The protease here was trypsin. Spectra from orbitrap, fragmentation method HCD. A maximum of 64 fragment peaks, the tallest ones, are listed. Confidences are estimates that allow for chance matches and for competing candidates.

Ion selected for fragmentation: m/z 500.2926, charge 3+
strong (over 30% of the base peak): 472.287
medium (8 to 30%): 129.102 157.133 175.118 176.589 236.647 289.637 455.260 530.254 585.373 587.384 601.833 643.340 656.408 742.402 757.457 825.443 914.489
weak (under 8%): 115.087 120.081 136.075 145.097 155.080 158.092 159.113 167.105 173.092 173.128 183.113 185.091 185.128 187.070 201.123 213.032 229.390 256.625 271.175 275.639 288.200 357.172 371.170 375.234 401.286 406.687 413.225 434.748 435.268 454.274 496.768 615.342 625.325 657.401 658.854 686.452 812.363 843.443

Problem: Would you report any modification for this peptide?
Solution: Nope.

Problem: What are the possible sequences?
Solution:
1) KGQDTLVTALPSIR: 99%

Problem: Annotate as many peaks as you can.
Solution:
- 145.097: internal TA-CO
- 155.080: internal TA-H2O
- 157.133: internal AL-CO
- 158.092: y1-NH3
- 173.092: internal TA
- 173.128: internal VT-CO
- 175.118: y1
- 183.113: internal VT-H2O
- 185.091: internal PS
- 185.128: internal AL
- 201.123: internal VT
- 236.647: y4^2
- 256.625: b5-H2O^2
- 271.175: y2-NH3
- 288.200: y2
- 375.234: y3
- 413.225: b8-H2O^2
- 454.274: y4-H2O
- 455.260: y4-NH3
- 472.287: y4
- 530.254: b5
- 585.373: y5
- 615.342: a6
- 625.325: b6-H2O
- 643.340: b6
- 656.408: y6
- 742.402: b7
- 757.457: y7
- 825.443: b8-H2O
- 843.443: b8
- 914.489: b9

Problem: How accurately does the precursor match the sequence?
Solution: theoretical_mz=500.2911; error=+3.0 ppm.

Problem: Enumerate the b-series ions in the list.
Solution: b5, b6, b7, b8 and b9.

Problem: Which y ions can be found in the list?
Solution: y1, y2, y3, y4, y5, y6 and y7.